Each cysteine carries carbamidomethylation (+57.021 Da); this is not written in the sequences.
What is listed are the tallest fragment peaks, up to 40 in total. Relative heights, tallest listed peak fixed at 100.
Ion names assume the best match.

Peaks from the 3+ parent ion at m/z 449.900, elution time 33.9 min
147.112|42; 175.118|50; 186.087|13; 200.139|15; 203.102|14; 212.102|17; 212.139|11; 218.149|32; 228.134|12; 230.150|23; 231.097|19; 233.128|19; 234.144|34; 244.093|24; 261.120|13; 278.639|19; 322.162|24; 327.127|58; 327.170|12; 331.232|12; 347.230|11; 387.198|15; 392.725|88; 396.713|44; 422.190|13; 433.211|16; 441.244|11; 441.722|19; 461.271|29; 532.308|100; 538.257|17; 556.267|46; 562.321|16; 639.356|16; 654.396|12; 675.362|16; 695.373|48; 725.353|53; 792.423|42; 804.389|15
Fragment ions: 147.112: y1 +K, 234.144: y2 +S, 347.230: y3 +L, 461.271: y4 +N, 532.308: y5 +A, 695.373: y6 +Y, 792.423: y7 +P, 396.713: y7(2+), 230.150: b2 +TK, 441.244: b4 +PN, 556.267: b5 +D, 278.639: b5(2+), 327.170: b6(2+) +P, 212.139: b2-H2O, 538.257: b5-H2O, 186.087: AN internal, 200.139: NL-CO internal, 212.102: PN internal, 228.134: NL internal, 233.128: PY-CO internal, 261.120: PY internal, 327.127: PND internal
Proposed sequence: TKPNDPYANLSK (very strong, 99%)
Modifications: none | Formula: C59H94N16O20 | Share of listed intensity explained: 58% | From protein: ATP-binding cassette sub-family F member 1 (Abcf1, A0A9J7J6T0) | Protein positions: 242-253 | Organism: Cricetulus griseus | Precursor neutral mass: 1346.678 Da | Residues the ladder does not order: T1-K2, P3-N4

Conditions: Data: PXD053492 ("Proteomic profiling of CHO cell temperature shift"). Sampled organism(s): Cricetulus griseus. Recorded for this sample: strain: CHO-K1 (monoclonal antibody producing); material: cells; medium: SFM-II; treatment: temperature shift to 31 °C. Proteins were cut into peptides with trypsin. The spectra come from Orbitrap Eclipse, and fragmentation was by HCD.